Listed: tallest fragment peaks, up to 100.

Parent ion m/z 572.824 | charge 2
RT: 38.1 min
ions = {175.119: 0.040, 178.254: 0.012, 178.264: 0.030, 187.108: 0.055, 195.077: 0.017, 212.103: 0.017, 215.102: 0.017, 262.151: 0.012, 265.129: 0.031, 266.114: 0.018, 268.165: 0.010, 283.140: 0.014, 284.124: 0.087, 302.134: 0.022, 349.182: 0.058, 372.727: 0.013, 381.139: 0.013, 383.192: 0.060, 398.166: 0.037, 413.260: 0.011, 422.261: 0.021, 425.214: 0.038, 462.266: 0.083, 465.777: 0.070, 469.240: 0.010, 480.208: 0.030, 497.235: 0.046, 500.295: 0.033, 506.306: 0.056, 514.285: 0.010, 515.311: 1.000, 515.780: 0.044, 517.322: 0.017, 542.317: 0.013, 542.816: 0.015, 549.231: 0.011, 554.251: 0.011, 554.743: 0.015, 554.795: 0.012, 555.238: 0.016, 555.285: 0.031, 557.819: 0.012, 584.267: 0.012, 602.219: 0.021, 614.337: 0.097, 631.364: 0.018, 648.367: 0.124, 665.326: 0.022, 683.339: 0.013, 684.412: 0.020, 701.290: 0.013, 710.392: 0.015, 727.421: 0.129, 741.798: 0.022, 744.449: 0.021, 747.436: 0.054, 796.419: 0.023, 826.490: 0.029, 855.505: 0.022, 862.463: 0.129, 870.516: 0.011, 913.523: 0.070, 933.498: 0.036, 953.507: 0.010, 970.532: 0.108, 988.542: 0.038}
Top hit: DVSVLNSVRR (prob. 0.99)
Modifications: none
Molecular formula: C47H85N17O16
Share of listed intensity explained: 63%
Backbone bonds with an ion: 7 of 9
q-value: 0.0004
Organism: Homo sapiens
Order not shown by the fragments: S7-R9
What each peak is:
175.12  y1
517.32  y4
631.36  y5
744.45  y6
372.73  y6++
422.26  y7++
465.78  y8++
515.31  y9++
215.10  b2
302.13  b3
514.29  b5
970.53  b9
413.26  y3-NH3
500.30  y4-NH3
614.34  y5-NH3
727.42  y6-NH3
826.49  y7-NH3
913.52  y8-NH3
506.31  y9-H2O++
284.12  b3-H2O
383.19  b4-H2O
796.42  b8-H2O
953.51  b9-NH3
187.11  a2

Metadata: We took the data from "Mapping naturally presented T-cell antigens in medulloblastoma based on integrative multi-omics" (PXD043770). The material is from Homo sapiens. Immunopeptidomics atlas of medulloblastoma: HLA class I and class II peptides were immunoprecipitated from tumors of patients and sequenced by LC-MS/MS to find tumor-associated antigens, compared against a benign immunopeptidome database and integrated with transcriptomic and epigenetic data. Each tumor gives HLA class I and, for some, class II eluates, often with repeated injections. The sample: material: brain tumor tissue; clinical group: medulloblastoma; extract: HLA class I immunoprecipitation (W6/32). Protease: none. Mass spectrometer: Orbitrap Fusion Lumos. Fragmentation method: CID.